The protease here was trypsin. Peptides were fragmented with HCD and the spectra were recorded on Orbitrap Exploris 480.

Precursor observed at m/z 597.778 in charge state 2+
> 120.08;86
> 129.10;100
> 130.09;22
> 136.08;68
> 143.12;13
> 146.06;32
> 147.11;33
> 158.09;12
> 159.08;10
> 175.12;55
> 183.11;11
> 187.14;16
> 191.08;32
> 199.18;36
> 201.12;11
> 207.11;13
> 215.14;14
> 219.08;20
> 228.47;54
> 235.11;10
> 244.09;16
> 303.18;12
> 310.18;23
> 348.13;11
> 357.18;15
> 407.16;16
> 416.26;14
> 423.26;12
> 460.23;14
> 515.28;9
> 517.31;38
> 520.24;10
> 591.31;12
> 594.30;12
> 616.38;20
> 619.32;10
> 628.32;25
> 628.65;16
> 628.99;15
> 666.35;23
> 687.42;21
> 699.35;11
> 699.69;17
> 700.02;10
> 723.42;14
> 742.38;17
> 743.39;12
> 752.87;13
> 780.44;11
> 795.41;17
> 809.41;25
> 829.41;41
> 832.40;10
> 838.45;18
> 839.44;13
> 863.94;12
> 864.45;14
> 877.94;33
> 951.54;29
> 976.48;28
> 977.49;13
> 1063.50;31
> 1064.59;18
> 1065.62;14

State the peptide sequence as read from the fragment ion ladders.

Charge 2+ and m/z 597.778 put the neutral mass of the precursor at 1193.541 Da.

The y ladder begins at 19.018 (water plus a proton) and is read from the C-terminus:
y1 147.11: +128.09 = K
y2 310.18: +163.07 = Y
y3 423.26: +113.08 = L/I
y5 666.35: +243.09 = maybe D + Q, or E + N, or G + W; order not shown
y6 829.41: +163.06 = Y
y7 976.48: +147.07 = F
y8 1063.50: +87.02 = S
Step from the last y ion to MH+: 131.05 = M

Partial sequence: MSFY[243.09]LYK. Any L could be I.

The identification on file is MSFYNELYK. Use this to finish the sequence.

243.09 = NE (calculated 243.086)
Calculated mass 1193.543 Da; observed 1193.541 Da.

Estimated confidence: confident
Ions assigned:
120.08	immonium F
129.10	y1-H2O
130.09	y1-NH3
136.08	immonium Y
147.11	y1
191.08	a2
219.08	b2
310.18	y2
348.13	b3-H2O
357.18	internal NEL
407.16	internal YNE
423.26	y3
520.24	internal YNEL
666.35	y5
829.41	y6
976.48	y7
1063.50	y8